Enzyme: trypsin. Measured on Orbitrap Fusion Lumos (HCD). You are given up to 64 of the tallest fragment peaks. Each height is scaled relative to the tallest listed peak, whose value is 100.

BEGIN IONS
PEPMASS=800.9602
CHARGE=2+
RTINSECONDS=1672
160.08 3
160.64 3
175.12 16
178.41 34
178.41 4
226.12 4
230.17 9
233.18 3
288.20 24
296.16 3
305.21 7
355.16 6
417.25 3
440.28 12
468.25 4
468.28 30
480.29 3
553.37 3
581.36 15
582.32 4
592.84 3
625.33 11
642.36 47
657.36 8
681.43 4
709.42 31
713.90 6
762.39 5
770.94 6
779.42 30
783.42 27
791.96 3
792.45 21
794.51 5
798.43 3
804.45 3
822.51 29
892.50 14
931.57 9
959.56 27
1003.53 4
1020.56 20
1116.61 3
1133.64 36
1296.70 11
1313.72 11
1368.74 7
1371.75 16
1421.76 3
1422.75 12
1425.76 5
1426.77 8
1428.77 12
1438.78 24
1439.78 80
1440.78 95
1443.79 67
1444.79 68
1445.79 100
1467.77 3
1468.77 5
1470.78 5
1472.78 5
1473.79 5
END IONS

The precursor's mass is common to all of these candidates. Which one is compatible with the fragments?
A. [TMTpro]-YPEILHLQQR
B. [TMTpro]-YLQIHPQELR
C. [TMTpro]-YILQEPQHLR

B, sequence [TMTpro]-YLQIHPQELR. Match counts for b and y ions: 5 for A, 18 for B and 12 for C.

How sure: 99%
Peak annotations:
ion	m/z
y5	642.36
y9	1133.64
b3	709.42
b1	468.28
y6	779.42
b4	822.51
b5	959.56
y2	288.20
prec-NH3^2	792.45
y8	1020.56
y1	175.12
b2	581.36
y7	892.50
a1	440.28
y5-NH3	625.33
b8	1313.72
a5	931.57
b8^2	657.36
intact tag	305.21
int PQE	355.16
b9^2	713.90
a4	794.51
y6-NH3	762.39
int PQ	226.12
y8-NH3	1003.53
int PQEL	468.25
a3	681.43
a2	553.37
b7^2	592.84
prec-H2O^2	791.96
b5^2	480.29
y3	417.25
y9-NH3	1116.61